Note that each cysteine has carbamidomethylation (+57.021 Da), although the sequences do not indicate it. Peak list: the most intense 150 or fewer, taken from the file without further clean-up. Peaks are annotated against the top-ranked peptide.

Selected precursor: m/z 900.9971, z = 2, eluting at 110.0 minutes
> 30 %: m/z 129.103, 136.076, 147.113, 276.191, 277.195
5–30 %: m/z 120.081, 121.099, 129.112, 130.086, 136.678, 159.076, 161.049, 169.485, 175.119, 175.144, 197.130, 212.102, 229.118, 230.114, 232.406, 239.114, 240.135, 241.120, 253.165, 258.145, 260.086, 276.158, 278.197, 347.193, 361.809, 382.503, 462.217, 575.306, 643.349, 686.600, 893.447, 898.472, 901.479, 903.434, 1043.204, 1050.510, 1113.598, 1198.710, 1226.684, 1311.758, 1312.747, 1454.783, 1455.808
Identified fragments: y1 +K 147.113, y2 +E 276.158, y3 +A 347.193, y4 +D 462.217, y5 +I 575.306, b5 643.349, b11 1113.598, b12 +I 1226.684, b14 +ID 1454.783, y1-H2O 129.103, y1-NH3 130.086, y2-H2O 258.145, b2-NH3 253.165, immonium F 120.081, immonium R 129.112
Top candidate: IRPFEGLGSGVIIDAEK
Match confidence: 0.90
Runners-up: none in contention
Modified residues: none; Chemical formula: C81H133N21O25; Intensity explained: 38%; Cleavages seen: 7 of 16; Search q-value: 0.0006; Source protein: Protease (degQ, B4EXL6); Species: Proteus mirabilis; Termini: one end was not made by the enzyme

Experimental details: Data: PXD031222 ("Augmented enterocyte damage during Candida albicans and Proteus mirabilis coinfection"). Species listed for the study: Candida albicans and Proteus mirabilis HI4320. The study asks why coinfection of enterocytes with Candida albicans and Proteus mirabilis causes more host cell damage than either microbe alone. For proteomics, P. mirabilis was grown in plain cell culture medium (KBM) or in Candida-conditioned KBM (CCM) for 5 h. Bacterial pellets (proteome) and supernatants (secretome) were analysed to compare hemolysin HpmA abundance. Conditions of this sample: strain: HI4320; medium: KBM cell culture medium; treatment: none (unconditioned medium); time: 5 h. Protease for the digest: trypsin. MS used: Q Exactive HF.